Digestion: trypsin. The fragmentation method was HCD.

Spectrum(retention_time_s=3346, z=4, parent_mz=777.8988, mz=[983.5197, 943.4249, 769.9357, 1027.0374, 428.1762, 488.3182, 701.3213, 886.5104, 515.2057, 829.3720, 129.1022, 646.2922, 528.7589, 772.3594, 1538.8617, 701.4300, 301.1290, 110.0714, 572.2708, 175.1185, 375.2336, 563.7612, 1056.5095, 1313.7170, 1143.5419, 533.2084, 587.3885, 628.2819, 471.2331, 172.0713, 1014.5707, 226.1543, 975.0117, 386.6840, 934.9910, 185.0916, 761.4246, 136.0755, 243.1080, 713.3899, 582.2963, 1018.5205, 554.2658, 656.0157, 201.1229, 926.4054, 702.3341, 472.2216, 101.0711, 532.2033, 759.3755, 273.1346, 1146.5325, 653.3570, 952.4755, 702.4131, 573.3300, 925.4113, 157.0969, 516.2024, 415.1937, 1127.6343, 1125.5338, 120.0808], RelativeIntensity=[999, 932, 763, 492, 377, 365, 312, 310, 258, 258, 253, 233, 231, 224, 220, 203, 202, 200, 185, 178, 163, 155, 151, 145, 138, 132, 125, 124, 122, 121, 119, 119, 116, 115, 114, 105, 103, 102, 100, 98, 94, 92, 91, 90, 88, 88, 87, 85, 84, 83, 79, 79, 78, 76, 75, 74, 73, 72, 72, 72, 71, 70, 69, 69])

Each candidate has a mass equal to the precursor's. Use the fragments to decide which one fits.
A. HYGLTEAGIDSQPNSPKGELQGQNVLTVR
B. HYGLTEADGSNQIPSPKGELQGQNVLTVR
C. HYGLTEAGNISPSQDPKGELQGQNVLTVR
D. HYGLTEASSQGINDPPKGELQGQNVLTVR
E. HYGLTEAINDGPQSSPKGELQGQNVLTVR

Candidate C: HYGLTEAGNISPSQDPKGELQGQNVLTVR. Totals of matched b and y ions: 18 for A, 16 for B, 26 for C, 16 for D and 16 for E.

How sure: 0.99
Interpreted peaks: y18++ = 983.52, b9+ = 943.42, y14++ = 769.94, y19++ = 1027.04, internal-PSQD = 428.18, y4+ = 488.32, b6+ = 701.32, y8+ = 886.51, b10++ = 528.76, b7+ = 772.36, y14+ = 1538.86, y6+ = 701.43, b2+ = 301.13, imm. H = 110.07, b11++ = 572.27, y1+ = 175.12, y3+ = 375.23, b11-NH3++ = 563.76, b10+ = 1056.51, y12+ = 1313.72, b11+ = 1143.54, y5+ = 587.39, b4+ = 471.23, internal-GN = 172.07, y9+ = 1014.57, internal-PK = 226.15, y18-NH3++ = 975.01, b7++ = 386.68, y17++ = 934.99, internal-SP = 185.09, y14-NH3++ = 761.42, imm. Y = 136.08, internal-QN = 243.11, y19-NH3++ = 1018.52, b5-H2O+ = 554.27, y18+++ = 656.02, internal-IS = 201.12, b9-NH3+ = 926.41, b9++ = 472.22, imm. Q = 101.07, a2+ = 273.13, internal-PKGELQ = 653.36, b9-H2O+ = 925.41, internal-SP-CO = 157.10, b8++ = 415.19, b11-H2O+ = 1125.53